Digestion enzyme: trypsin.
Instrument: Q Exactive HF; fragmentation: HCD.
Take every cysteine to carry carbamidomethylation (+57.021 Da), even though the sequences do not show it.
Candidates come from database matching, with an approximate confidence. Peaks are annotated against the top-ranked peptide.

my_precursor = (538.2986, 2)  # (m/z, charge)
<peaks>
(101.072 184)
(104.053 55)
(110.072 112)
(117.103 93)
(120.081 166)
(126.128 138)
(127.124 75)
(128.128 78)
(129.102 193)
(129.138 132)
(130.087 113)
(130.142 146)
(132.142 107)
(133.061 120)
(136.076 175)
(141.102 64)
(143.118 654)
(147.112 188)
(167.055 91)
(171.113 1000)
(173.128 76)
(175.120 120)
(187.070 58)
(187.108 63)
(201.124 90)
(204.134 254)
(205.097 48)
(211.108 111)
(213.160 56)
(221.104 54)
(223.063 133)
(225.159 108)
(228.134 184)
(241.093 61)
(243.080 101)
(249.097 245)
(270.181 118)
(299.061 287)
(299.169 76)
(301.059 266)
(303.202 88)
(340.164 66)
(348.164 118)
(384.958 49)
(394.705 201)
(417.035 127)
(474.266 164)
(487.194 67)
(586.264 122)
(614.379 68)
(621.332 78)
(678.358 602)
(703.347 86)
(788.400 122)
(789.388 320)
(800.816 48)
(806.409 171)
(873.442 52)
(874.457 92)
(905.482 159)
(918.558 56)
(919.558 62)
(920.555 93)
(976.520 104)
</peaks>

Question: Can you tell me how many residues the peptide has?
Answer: Length: 11 residues.

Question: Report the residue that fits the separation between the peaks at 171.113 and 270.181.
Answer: A residue mass of 99.068, that of valine (V), matches the observed gap of 99.068.

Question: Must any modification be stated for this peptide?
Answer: No reportable modification.

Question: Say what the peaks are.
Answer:
y(1) +K	147.112
y(2) +G	204.134
y(3) +V	303.202
y(5) +GN	474.266
y(6) +F	621.332
y(7) +G	678.358
y(8) +Q	806.409
y(9) +V	905.482
y(10) +A	976.520
b(2) +VA	171.113
b(3) +V	270.181
y(1)-18	129.102
y(1)-17	130.087
y(2)-17	187.108
y(8)-17	789.388
a(2)	143.118
GF internal	205.097
VQ internal	228.134
AVQ internal	299.169
imm. Q	101.072
imm. F	120.081

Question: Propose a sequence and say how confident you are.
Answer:
1. VAVQGFGNVGK 0.99

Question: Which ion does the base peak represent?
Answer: The peak at m/z 171.113 is assigned to b(2), which represents the first 2 residues (VA), charge 1+.